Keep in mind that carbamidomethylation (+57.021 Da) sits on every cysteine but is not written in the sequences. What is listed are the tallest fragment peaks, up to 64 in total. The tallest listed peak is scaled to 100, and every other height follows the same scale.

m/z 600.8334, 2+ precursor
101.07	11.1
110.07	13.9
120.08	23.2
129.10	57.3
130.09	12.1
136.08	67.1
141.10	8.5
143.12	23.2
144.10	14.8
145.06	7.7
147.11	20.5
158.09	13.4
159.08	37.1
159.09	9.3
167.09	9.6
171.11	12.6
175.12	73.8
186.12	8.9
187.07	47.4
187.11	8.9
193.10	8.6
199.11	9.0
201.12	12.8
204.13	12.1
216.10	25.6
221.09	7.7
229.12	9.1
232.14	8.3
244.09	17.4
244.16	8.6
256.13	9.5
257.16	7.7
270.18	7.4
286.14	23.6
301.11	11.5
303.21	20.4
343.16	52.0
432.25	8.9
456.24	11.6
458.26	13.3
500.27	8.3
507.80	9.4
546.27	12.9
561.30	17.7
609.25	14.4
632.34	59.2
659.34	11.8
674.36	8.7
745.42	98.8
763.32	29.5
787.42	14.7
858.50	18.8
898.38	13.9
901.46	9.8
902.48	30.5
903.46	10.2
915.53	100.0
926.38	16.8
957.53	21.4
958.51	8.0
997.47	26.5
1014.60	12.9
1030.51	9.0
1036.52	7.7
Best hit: DAVGILAEEKR - firm
PTMs: none
Chemical formula: C51H89N15O18
Theoretical neutral mass: 1199.6510 Da
Precursor error: +1.0 ppm
Backbone bonds with an ion: 9 of 10
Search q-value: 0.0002
Precursor neutral mass: 1199.652 Da
Annotated peaks:
143.12 → internal-AV-CO
158.09 → y1-NH3
159.08 → a2
171.11 → internal-AV
175.12 → y1
187.07 → b2
270.18 → internal-VGI
286.14 → b3
303.21 → y2
343.16 → b4
432.25 → y3
456.24 → b5
458.26 → y8^2+
507.80 → y9^2+
561.30 → y4
632.34 → y5
745.42 → y6
858.50 → y7
915.53 → y8
1014.60 → y9

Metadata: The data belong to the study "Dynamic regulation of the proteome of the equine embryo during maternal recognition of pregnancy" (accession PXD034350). The sample derives from Equus caballus. The study examines how the proteome and transcriptome of the equine embryo change during maternal recognition of pregnancy. Embryos were collected by uterine flushing from mares on days 10 to 13 after ovulation, and proteins were compared mainly between small (≤5 mm) and large (≥7 mm) embryos. Proteins were subjected to digestion with trypsin. Acquisition: HCD on Q Exactive HF.